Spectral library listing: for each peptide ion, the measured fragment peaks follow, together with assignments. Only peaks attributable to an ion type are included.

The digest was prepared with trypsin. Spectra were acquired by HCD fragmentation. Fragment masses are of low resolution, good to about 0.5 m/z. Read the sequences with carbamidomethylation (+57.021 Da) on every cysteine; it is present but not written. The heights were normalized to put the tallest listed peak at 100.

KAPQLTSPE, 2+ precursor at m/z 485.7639
> 101.1=7 <a(1)>
> 148.1=5 <y(1)>
> 182.2=3 <b(2)-18>
> 183.2=3 <b(2)-17>
> 200.2=6 <b(2)>
> 245.2=100 <y(2)>
> 297.2=4 <b(3)>
> 314.3=4 <y(3)-18>
> 332.2=8 <y(3)>
> 408.3=3 <b(4)-17>
> 425.3=9 <b(4)>
> 426.3=3 <b(4) M+1>
> 538.4=3 <b(5)>
> 726.6=6 <b(7)>
> 727.6=3 <b(7) M+1>
How sure: high, 99%

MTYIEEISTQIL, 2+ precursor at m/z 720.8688
> 132.1=41 <y(1)>
> 136.1=100 <immonium Y>
> 205.1=41 <a(2)>
> 233.1=68 <b(2)>
> 245.2=97 <y(2)>
> 355.3=25 <y(3)-18>
> 396.2=65 <b(3)>
> 509.2=44 <b(4)>
> 620.3=24 <b(5)-18>
How sure: high, 99%